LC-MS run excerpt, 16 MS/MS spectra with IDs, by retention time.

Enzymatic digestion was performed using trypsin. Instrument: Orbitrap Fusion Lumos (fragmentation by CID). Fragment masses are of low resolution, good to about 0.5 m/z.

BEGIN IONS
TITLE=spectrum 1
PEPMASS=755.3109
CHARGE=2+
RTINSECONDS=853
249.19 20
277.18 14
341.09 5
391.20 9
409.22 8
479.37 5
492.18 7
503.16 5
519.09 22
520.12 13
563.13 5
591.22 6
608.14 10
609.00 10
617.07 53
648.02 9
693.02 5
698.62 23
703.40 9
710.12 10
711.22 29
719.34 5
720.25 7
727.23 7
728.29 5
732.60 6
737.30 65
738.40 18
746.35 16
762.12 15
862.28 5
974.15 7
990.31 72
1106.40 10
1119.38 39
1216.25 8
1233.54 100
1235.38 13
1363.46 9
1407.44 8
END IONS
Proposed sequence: LYNEC(nem)NEDEQK (confident)
Fragment annotation: 519.09 y4, 648.02 y5, 762.12 y6, 990.31 y7, 1119.38 y8, 1233.54 y9, 617.07 y9^2, 698.62 y10^2, 277.18 b2, 391.20 b3, 862.28 b6, 1106.40 b8, 1235.38 b9, 1363.46 b10, 1216.25 y9-NH3, 608.14 y9-H2O^2, 503.16 b4-NH3, 974.15 b7-NH3, 249.19 a2, 492.18 a4, 720.25 a5, 746.35 p-H2O^2

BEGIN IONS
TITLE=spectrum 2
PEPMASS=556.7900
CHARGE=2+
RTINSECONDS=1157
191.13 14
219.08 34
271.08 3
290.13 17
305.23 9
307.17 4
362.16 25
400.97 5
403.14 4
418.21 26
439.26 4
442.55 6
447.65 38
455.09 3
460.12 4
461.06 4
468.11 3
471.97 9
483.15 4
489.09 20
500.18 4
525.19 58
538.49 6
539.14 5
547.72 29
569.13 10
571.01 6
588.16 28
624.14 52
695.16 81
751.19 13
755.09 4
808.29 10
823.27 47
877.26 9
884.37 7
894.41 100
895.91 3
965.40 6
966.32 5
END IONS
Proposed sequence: FAAQAVYGSAK (confident)
Fragment annotation: 305.23 y3, 362.16 y4, 525.19 y5, 624.14 y6, 695.16 y7, 823.27 y8, 894.41 y9, 447.65 y9^2, 965.40 y10, 483.15 y10^2, 219.08 b2, 290.13 b3, 418.21 b4, 489.09 b5, 588.16 b6, 751.19 b7, 808.29 b8, 403.14 y8-H2O^2, 400.97 b4-NH3, 471.97 b5-NH3, 191.13 a2, 877.26 b9-H2O or y9-NH3, 547.72 p-H2O^2

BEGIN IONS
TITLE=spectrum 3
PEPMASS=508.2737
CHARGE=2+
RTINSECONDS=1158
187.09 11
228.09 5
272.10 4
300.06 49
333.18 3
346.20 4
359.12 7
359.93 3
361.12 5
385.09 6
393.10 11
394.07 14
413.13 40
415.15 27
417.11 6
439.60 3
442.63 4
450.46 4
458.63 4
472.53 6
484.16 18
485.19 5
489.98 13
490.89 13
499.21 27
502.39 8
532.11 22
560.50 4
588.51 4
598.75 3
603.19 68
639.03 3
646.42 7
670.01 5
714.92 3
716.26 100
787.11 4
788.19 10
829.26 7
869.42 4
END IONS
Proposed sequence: DAILADAQAK (confident)
Fragment annotation: 346.20 y3, 417.11 y4, 532.11 y5, 603.19 y6, 716.26 y7, 415.15 y8^2, 187.09 b2, 300.06 b3, 413.13 b4, 484.16 b5, 869.42 b9, 272.10 a3, 385.09 a4, 499.21 p-H2O^2, 485.19 b5+i

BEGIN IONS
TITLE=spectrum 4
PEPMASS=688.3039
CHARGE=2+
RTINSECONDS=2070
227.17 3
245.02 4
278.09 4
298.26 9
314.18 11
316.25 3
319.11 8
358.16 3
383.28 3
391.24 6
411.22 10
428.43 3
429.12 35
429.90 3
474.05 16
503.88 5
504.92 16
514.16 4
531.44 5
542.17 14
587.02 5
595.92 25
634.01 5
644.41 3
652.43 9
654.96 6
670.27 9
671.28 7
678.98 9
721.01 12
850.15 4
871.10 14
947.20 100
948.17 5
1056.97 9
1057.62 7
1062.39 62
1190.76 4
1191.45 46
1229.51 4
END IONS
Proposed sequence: ALEDPESEWGDK (confident)
Fragment annotation: 319.11 y3, 504.92 y4, 634.01 y5, 721.01 y6, 850.15 y7, 947.20 y8, 474.05 y8^2, 1062.39 y9, 531.44 y9^2, 1191.45 y10, 595.92 y10^2, 652.43 y11^2, 314.18 b3, 429.12 b4, 654.96 b6, 871.10 b8, 1056.97 b9, 1229.51 b11, 245.02 y2-NH3, 587.02 y10-H2O^2, 411.22 b4-H2O, 678.98 p-H2O^2, 948.17 y8+i

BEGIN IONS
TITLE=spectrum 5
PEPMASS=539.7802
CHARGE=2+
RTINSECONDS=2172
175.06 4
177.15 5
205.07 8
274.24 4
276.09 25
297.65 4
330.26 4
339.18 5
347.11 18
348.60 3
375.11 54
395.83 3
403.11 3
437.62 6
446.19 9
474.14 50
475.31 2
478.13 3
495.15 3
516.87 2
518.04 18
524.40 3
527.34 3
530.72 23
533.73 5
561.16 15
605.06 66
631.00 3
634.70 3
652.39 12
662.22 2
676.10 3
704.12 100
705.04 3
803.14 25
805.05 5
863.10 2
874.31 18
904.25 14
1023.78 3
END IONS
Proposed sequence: GFAVVSDEVR (confident)
Fragment annotation: 175.06 y1, 274.24 y2, 403.11 y3, 518.04 y4, 605.06 y5, 704.12 y6, 803.14 y7, 874.31 y8, 437.62 y8^2, 205.07 b2, 276.09 b3, 375.11 b4, 474.14 b5, 561.16 b6, 676.10 b7, 805.05 b8, 904.25 b9, 177.15 a2, 347.11 a4, 446.19 a5, 530.72 p-H2O^2, 475.31 b5+i, 705.04 y6+i

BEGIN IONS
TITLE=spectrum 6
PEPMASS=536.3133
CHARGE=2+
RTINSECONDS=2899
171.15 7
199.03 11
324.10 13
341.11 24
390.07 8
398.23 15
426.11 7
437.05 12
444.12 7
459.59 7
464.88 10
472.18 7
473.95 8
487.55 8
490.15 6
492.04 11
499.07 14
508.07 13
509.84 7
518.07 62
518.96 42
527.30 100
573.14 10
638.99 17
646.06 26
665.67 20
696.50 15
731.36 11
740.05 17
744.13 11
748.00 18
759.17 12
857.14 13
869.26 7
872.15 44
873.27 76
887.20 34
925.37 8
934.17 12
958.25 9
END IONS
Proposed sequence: VVNLFTGPPK (confident)
Fragment annotation: 341.11 y3, 398.23 y4, 499.07 y5, 646.06 y6, 759.17 y7, 873.27 y8, 437.05 y8^2, 199.03 b2, 426.11 b4, 573.14 b5, 731.36 b7, 925.37 b9, 171.15 a2, 324.10 y3-NH3 or y6^2, 527.30 p-H2O^2

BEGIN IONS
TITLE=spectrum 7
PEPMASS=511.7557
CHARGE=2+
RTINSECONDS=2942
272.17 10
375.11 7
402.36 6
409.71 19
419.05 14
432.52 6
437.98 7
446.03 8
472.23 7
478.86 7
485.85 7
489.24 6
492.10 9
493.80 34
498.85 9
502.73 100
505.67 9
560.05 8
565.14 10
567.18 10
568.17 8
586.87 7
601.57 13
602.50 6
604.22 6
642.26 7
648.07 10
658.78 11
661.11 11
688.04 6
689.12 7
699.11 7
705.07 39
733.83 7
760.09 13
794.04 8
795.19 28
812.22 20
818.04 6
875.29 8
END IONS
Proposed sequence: FGIGNDFPR (confident)
Fragment annotation: 272.17 y2, 419.05 y3, 648.07 y5, 705.07 y6, 409.71 y7^2, 875.29 y8, 437.98 y8^2, 375.11 b4, 489.24 b5, 604.22 b6, 688.04 y6-NH3, 472.23 b5-NH3, 502.73 p-H2O^2

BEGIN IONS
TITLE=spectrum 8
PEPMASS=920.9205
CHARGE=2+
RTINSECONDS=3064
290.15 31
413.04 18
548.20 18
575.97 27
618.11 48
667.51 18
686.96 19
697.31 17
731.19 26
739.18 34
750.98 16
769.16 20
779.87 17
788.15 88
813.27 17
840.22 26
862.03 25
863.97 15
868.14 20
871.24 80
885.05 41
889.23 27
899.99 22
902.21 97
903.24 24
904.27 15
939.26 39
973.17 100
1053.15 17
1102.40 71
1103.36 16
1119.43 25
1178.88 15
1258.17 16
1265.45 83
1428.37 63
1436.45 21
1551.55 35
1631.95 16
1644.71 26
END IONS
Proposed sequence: VPTDYYEANGLNVDDR (confident)
Fragment annotation: 290.15 y2, 618.11 y5, 731.19 y6, 788.15 y7, 902.21 y8, 973.17 y9, 1102.40 y10, 1265.45 y11, 1428.37 y12, 1644.71 y14, 871.24 y15^2, 413.04 b4, 575.97 b5, 739.18 b6, 868.14 b7, 939.26 b8, 1053.15 b9, 1436.45 b13, 1551.55 b14, 548.20 a5, 840.22 a7, 903.24 y8+i, 1103.36 y10+i

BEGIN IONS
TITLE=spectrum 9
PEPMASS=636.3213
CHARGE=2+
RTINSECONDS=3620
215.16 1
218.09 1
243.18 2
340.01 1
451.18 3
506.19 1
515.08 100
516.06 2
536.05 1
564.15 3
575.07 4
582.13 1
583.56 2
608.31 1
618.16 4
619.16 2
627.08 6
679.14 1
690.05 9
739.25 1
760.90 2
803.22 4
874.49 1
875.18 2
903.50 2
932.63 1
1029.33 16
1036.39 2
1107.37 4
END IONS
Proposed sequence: ELPELDDELAK (confident)
Fragment annotation: 575.07 y5, 690.05 y6, 803.22 y7, 1029.33 y9, 515.08 y9^2, 243.18 b2, 340.01 b3, 582.13 b5, 451.18 b4-H2O, 564.15 b5-H2O, 679.14 b6-H2O, 1107.37 b10-H2O, 627.08 p-H2O^2

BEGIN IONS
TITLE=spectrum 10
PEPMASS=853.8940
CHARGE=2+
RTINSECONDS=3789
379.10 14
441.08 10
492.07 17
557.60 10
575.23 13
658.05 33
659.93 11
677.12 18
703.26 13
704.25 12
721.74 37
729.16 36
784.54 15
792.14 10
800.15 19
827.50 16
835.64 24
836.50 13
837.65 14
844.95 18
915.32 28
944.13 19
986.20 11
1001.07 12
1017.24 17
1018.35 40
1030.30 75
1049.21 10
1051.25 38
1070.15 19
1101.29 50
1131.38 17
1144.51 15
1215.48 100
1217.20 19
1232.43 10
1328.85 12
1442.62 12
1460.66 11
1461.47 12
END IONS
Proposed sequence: TYNINADDAAC(nem)AIAR (confident)
Fragment annotation: 658.05 y5, 729.16 y6, 800.15 y7, 915.32 y8, 1030.30 y9, 1101.29 y10, 1215.48 y11, 1442.62 y13, 721.74 y13^2, 379.10 b3, 492.07 b4, 677.12 b6, 792.14 b7, 1049.21 b10, 1461.47 b13, 844.95 p-H2O^2

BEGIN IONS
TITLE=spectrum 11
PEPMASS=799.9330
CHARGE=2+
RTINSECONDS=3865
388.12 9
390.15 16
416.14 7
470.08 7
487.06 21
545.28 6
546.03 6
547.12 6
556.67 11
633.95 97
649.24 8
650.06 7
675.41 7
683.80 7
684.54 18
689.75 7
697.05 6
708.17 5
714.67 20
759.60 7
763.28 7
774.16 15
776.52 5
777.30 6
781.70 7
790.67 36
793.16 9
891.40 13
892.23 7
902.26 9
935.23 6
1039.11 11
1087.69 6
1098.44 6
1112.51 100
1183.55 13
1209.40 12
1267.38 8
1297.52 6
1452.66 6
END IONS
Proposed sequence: VAMNAPIQGTAADVIK (confident)
Fragment annotation: 545.28 y5, 774.16 y8, 902.26 y9, 1112.51 y11, 556.67 y11^2, 1183.55 y12, 1297.52 y13, 649.24 y13^2, 714.67 y14^2, 416.14 b4, 487.06 b5, 697.05 b7, 1452.66 b15, 470.08 b5-NH3, 388.12 a4, 790.67 p-H2O^2

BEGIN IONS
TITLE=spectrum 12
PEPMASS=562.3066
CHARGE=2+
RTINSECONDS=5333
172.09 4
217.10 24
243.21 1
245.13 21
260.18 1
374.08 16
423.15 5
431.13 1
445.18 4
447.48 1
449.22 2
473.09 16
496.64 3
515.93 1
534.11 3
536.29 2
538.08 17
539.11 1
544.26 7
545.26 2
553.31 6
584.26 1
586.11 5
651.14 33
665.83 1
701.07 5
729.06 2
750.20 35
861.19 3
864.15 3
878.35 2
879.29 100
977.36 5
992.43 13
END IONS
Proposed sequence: MLEVIDYLK (confident)
Fragment annotation: 423.15 y3, 538.08 y4, 651.14 y5, 750.20 y6, 879.29 y7, 992.43 y8, 496.64 y8^2, 245.13 b2, 374.08 b3, 473.09 b4, 586.11 b5, 701.07 b6, 864.15 b7, 977.36 b8, 861.19 y7-H2O, 217.10 a2, 445.18 a4, 553.31 p-H2O^2, 539.11 y4+i

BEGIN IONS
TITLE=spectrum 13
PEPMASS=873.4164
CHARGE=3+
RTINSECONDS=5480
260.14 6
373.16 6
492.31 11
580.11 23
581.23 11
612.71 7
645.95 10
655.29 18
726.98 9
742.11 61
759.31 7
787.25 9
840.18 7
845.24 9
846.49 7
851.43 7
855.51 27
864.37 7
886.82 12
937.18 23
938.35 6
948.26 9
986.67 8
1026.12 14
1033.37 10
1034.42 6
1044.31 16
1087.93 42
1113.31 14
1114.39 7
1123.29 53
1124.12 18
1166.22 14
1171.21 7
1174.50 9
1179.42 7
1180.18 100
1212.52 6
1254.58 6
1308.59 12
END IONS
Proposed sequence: MQIASDVTGNHGVFQDMNAAIEAAK (probable)
Fragment annotation: 787.25 y8, 1033.37 y10, 1308.59 y12, 886.82 y17^2, 937.18 y18^2, 986.67 y19^2, 1087.93 y21^2, 1123.29 y22^2, 1180.18 y23^2, 260.14 b2, 373.16 b3, 645.95 y12-H2O^2 or b6, 655.29 y7-H2O or y12^2, 1044.31 b20^2 or y20^2, 1034.42 y10+i

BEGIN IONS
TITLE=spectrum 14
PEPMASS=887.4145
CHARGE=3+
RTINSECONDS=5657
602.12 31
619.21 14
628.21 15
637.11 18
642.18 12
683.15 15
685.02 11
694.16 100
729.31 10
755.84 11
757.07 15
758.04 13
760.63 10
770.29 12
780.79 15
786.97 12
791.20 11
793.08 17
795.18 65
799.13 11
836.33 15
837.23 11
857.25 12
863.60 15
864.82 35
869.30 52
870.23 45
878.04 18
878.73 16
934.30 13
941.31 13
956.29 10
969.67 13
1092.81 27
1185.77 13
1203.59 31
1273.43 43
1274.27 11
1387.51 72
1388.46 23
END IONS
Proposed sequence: RLGEDADISTSQPSPGDVMDLWDR (probable)
Fragment annotation: 934.30 y7, 1203.59 y10, 602.12 y10^2, 1387.51 y12, 694.16 y12^2, 642.18 b6, 757.07 b7, 1273.43 b12, 637.11 b12^2, 729.31 b14^2, 1092.81 b21^2, 1185.77 b22^2, 628.21 b12-H2O^2, 1274.27 b12+i, 1388.46 y12+i

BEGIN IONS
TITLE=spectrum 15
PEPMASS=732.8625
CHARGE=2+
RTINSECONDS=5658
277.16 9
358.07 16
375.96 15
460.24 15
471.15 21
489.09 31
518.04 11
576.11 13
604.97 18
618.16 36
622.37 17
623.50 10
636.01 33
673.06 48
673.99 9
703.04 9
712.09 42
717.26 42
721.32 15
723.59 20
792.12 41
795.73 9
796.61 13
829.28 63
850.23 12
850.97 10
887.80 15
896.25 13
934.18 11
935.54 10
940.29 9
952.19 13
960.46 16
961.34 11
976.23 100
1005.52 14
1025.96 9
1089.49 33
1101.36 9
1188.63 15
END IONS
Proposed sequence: EFIVFVGPSGC(nem)GK (probable) or EFVIFVGPSGC(nem)GK (unlikely)
These differ by one swap of neighbours.
Fragment annotation (top candidate): 576.11 y5, 673.06 y6, 829.28 y8, 976.23 y9, 1188.63 y11, 277.16 b2, 636.01 b5, 792.12 b7, 618.16 b5-H2O, 717.26 b6-H2O, 471.15 b4-H2O or y4-H2O, 489.09 y4 or b4, 723.59 p-H2O^2, 673.99 y6+i

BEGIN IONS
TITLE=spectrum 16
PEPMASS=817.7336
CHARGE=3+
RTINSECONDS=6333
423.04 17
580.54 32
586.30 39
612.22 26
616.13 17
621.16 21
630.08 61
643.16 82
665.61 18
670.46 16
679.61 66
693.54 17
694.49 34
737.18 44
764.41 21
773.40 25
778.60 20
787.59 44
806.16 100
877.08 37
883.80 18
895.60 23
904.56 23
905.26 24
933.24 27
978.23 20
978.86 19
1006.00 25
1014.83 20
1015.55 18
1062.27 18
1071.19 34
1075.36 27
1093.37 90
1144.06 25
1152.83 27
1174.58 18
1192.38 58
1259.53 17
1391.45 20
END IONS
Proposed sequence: WVHYGLTSTDVVDTAYGYLYK (confident)
Fragment annotation: 586.30 y4, 806.16 y6, 877.08 y7, 978.23 y8, 1093.37 y9, 1192.38 y10, 580.54 b10^2, 1259.53 b11, 630.08 b11^2, 679.61 b12^2, 737.18 b13^2, 787.59 b14^2, 1071.19 b19^2, 1152.83 b20^2, 1075.36 y9-H2O, 621.16 b11-H2O^2, 1062.27 b19-H2O^2, 1144.06 b20-H2O^2, 423.04 y3 or b3, 643.16 y5 or b5, 904.56 y16^2 or b16^2, 933.24 y17^2 or b17^2, 1006.00 b18-H2O^2 or y18-H2O^2, 1014.83 b18^2 or y18^2